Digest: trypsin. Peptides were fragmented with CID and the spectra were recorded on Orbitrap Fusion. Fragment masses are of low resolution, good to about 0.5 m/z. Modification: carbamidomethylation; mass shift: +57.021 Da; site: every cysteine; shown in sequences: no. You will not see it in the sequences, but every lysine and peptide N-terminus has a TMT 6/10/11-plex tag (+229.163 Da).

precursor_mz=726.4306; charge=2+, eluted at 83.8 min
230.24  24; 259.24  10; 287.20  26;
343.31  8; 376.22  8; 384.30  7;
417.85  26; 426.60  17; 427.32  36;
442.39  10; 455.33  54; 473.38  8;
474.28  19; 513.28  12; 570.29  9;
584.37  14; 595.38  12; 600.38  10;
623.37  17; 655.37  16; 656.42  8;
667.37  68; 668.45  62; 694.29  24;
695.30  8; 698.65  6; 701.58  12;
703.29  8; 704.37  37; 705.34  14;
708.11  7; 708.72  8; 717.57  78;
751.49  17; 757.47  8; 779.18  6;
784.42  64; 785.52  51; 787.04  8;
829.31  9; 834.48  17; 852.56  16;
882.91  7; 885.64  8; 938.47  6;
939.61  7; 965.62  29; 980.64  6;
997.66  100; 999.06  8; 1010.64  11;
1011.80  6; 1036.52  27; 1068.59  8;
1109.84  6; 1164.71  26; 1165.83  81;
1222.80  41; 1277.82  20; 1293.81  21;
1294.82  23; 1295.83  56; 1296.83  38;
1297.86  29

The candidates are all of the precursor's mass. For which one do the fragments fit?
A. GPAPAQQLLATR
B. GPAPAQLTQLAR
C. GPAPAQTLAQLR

Candidate C. Matched b and y ions per candidate: 11 for A, 12 for B and 16 for C.

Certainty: 0.99
Fragment assignments:
mz,ion
259.24,a1
287.20,b1
384.30,b2
427.32,a3
455.33,b3
595.38,a5
600.38,y5
623.37,b5
701.58,y6
717.57,p-H2O++
751.49,b6
834.48,b7-H2O
852.56,b7
965.62,b8
980.64,y9-NH3
997.66,y9
1036.52,b9
1068.59,y10
1164.71,b10
1165.83,y11
1277.82,b11